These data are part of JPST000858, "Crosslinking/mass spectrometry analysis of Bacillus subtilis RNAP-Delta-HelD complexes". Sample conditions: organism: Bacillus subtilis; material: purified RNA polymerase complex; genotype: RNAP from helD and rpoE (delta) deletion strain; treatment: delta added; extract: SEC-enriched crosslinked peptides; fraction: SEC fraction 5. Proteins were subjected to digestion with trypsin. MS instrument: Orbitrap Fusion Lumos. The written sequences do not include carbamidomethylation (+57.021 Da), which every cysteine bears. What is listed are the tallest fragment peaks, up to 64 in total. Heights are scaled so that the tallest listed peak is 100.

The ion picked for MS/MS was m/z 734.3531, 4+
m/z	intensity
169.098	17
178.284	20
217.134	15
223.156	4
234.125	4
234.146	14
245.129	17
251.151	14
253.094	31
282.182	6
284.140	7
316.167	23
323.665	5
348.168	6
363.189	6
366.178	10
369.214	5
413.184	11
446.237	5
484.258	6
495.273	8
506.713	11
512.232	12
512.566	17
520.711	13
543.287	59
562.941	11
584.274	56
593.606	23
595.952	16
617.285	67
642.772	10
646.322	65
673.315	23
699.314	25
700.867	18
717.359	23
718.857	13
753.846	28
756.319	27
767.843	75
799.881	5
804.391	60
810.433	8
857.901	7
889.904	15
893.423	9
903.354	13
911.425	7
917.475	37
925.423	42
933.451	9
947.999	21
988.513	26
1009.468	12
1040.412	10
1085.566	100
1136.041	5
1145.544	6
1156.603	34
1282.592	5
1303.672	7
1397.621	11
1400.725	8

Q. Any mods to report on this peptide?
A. Yes: oxidation on M8.

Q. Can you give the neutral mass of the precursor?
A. Mass (neutral) 2933.383 Da, computed as (m/z − 1.00728) × 4.

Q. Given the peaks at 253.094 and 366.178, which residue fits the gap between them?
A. The distance between the peaks is 113.084, which fits the residue mass of leucine or isoleucine (L/I), 113.084.

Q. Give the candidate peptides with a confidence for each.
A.
* HDLSSTDM(+15.99)HPFIHPFAPAISAPWESK, 99%

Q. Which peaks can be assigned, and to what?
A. 169.098 is int. AP | 217.134 is int. PF-CO | 223.156 is int. IH-CO | 234.146 is y2 | 245.129 is int. PF | 251.151 is int. IH | 253.094 is b2 | 282.182 is int. PAI | 284.140 is int. PW | 316.167 is int. PFA | 323.665 is y5 2+ | 348.168 is b3-H2O | 363.189 is y3 | 366.178 is b3 | 369.214 is int. PAIS | 413.184 is int. PWE | 484.258 is int. PFAPA | 495.273 is int. HPFI | 512.232 is b13 3+ | 512.566 is b13 3+ isotope | 520.711 is b9 2+ | 543.287 is y10 2+ | 593.606 is b15 3+ | 617.285 is b16 3+ | 642.772 is b11 2+ | 646.322 is y5 | 673.315 is b18 3+ | 699.314 is b12 2+ | 700.867 is y13 2+ | 717.359 is y6 | 756.319 is b7 | 767.843 is b13 2+ | 804.391 is y7 | 889.904 is b15 2+ | 903.354 is b8 | 917.475 is y8 | 925.423 is b16 2+ | 947.999 is y17 2+ | 988.513 is y9 | 1009.468 is b18 2+ | 1040.412 is b9 | 1085.566 is y10 | 1136.041 is b21-H2O 2+ | 1156.603 is y11 | 1303.672 is y12 | 1397.621 is b12 | 1400.725 is y13

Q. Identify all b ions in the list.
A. b2, b3, b7, b8, b9, b11, b12, b13, b15, b16 and b18.

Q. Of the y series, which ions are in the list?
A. y2, y3, y5, y6, y7, y8, y9, y10, y11, y12, y13 and y17.